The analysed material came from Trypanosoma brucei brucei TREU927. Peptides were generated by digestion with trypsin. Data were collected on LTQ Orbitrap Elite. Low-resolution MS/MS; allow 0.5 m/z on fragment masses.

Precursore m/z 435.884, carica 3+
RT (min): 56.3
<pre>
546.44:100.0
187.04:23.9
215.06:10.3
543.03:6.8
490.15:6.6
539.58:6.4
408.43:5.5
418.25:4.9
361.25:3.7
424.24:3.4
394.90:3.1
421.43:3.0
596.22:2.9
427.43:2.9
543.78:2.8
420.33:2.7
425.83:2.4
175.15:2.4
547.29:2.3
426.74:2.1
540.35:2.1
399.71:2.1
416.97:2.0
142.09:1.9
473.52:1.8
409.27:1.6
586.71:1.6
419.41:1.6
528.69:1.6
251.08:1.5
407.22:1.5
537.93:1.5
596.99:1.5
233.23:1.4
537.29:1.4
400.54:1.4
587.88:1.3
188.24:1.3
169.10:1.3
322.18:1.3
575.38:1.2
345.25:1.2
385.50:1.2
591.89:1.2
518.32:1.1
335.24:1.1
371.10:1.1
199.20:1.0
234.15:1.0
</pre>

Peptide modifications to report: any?
No, there is none to report.

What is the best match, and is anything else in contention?
DVLHFGFEWR
Certainty: firm

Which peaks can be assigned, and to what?
546.44 = y8++, 187.04 = a2+, 215.06 = b2+, 490.15 = y3+, 361.25 = y2+, 421.43 = y6++, 175.15 = y1+

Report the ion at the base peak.
For m/z 546.44, the assignment is y8++: the last 8 residues (LHFGFEWR), charge 2+.

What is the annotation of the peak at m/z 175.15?
The m/z 175.15 peak is y1+, meaning the last residue (R), charge 1+.